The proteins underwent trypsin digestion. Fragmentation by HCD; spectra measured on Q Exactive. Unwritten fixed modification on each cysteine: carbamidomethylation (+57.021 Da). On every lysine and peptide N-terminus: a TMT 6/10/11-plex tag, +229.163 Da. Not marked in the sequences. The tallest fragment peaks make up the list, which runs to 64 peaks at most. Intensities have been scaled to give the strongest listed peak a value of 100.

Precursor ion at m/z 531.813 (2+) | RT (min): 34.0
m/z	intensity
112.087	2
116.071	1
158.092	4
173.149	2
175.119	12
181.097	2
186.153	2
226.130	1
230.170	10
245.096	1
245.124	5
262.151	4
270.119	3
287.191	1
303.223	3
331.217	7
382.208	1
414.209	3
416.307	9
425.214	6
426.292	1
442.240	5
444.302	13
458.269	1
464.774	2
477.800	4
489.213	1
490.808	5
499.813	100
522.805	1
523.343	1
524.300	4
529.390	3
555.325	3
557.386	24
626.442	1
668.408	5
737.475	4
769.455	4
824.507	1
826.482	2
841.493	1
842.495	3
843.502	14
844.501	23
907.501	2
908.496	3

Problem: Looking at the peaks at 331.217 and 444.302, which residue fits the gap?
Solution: Difference 113.085, in line with leucine or isoleucine (L/I) (residue mass 113.084).

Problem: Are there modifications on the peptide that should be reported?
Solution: Yes, the peptide has oxidation on M5.

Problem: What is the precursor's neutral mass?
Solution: 1061.611 Da, found by subtracting 1.00728 from the m/z and multiplying the difference by 2.

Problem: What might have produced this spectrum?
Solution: TILPM[Oxidation]SR, probability 99%

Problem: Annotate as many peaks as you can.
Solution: 112.087 -> immonium R-NH3, 158.092 -> y1-NH3+, 175.119 -> y1+, 230.170 -> cleaved tag, 245.124 -> y2-NH3+, 262.151 -> y2+, 303.223 -> a1+, 331.217 -> b1+, 416.307 -> a2+, 426.292 -> b2-H2O+, 442.240 -> y4-CH4SO+, 444.302 -> b2+, 489.213 -> y4-NH3+, 499.813 -> precursor-CH4SO++, 522.805 -> precursor-H2O++, 529.390 -> a3+, 555.325 -> y5-CH4SO+, 557.386 -> b3+, 668.408 -> y6-CH4SO+, 737.475 -> b5-CH4SO+, 824.507 -> b6-CH4SO+

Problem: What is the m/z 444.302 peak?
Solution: mz=444.302; ion=b2+; description=the first 2 residues (TI), charge 1+

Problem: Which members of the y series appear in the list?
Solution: y1 and y2.

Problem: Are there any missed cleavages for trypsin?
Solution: There are none.